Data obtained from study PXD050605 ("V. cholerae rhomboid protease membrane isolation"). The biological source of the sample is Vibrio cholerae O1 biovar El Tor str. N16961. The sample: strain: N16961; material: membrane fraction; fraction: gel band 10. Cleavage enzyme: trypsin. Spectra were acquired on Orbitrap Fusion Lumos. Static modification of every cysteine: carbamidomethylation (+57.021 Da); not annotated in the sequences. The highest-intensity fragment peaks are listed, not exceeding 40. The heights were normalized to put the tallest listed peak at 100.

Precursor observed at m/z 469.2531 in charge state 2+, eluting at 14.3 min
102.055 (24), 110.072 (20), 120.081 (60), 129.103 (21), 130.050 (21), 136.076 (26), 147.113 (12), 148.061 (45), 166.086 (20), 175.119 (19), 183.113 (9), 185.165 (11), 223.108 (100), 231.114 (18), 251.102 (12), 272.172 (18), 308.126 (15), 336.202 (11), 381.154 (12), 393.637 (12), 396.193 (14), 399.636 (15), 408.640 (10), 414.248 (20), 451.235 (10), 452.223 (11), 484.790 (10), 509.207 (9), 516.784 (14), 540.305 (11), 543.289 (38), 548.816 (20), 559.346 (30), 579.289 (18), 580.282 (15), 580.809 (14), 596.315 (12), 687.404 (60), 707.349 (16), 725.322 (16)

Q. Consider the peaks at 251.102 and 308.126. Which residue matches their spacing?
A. They sit 57.024 apart, and that matches glycine (G) (residue mass 57.021).

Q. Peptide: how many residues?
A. It has 9 residues.

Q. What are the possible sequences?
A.
#1 SYGAPTITK: very strong

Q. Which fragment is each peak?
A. 129.103 -> y1-H2O | 136.076 -> immonium Y | 147.113 -> y1 | 223.108 -> a2 | 251.102 -> b2 | 308.126 -> b3 | 559.346 -> y5 | 687.404 -> y7

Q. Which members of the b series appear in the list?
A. b2 and b3.

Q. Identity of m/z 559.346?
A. The peak at m/z 559.346 comes from y5, that is, the last 5 residues (PTITK), charge 1+.

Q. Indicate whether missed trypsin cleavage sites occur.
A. No, none.